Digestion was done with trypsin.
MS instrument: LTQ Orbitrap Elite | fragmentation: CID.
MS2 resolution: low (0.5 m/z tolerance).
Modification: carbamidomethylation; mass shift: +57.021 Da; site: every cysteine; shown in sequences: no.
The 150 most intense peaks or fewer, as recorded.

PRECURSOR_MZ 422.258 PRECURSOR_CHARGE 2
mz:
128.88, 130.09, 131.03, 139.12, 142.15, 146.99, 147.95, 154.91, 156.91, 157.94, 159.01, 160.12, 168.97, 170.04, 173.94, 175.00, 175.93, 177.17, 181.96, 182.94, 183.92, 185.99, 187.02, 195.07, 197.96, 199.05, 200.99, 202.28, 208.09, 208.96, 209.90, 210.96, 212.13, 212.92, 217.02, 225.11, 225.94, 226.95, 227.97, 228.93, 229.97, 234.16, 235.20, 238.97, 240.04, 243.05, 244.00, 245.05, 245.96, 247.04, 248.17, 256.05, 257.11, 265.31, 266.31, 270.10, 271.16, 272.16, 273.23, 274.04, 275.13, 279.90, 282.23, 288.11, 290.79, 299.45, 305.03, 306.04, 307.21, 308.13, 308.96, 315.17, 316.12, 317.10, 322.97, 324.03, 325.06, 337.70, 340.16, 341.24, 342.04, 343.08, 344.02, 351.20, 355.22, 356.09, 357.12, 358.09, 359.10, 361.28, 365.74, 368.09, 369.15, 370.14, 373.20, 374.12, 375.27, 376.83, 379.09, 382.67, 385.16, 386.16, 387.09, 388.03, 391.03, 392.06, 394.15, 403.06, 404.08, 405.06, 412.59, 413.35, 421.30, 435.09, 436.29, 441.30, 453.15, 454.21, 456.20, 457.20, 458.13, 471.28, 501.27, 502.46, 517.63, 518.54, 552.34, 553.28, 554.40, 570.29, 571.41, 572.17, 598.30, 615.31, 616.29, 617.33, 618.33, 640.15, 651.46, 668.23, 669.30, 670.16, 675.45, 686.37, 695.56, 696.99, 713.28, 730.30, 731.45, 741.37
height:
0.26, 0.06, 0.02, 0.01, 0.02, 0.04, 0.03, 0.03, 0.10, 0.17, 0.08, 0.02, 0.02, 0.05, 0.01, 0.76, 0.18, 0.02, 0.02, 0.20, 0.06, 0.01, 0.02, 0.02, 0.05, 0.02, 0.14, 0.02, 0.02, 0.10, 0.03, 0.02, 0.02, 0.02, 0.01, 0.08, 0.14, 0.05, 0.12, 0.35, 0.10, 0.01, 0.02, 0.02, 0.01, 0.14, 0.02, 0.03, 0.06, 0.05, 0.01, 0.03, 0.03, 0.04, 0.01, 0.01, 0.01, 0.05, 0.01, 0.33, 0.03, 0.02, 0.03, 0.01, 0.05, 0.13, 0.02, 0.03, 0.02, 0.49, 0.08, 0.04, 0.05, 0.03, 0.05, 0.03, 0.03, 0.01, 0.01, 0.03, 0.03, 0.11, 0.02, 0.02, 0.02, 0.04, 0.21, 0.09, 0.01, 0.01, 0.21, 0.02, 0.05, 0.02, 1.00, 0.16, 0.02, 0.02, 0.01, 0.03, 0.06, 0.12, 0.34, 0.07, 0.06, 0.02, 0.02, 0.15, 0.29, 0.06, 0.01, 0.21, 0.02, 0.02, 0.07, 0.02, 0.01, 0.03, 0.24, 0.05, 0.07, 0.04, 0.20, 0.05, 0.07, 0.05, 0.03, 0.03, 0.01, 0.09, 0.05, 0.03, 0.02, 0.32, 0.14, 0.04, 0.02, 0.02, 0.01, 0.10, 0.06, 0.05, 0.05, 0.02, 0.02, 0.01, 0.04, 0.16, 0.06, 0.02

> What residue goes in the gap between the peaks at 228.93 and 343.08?
The two peaks differ by 114.15; this matches asparagine (N), residue mass 114.04.

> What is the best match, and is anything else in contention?
IDNKVVR
Estimated confidence: confident, 99%

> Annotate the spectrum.
| m/z | ion |
|---|---|
| 156.91 | y1-H2O |
| 157.94 | y1-NH3 |
| 175.00 | y1 |
| 200.99 | a2 |
| 228.93 | b2 |
| 256.05 | y2-H2O |
| 274.04 | y2 |
| 308.13 | y5++ |
| 325.06 | b3-H2O |
| 343.08 | b3 |
| 365.74 | y6++ |
| 373.20 | y3 |
| 374.12 | y3 M+1 |
| 413.35 | p-H2O++ |
| 501.27 | y4 |
| 502.46 | y4 M+1 |
| 570.29 | b5 |
| 598.30 | y5-NH3 |
| 615.31 | y5 |
| 616.29 | y5 M+1 |
| 713.28 | y6-NH3 |
| 730.30 | y6 |
| 731.45 | y6 M+1 |

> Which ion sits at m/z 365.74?
m/z 365.74 is due to y6++, that is, the last 6 residues (DNKVVR), charge 2+.

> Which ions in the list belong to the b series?
b2, b3 and b5.

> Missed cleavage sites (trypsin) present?
The missed-cleavage count is 1, with no cut after K4.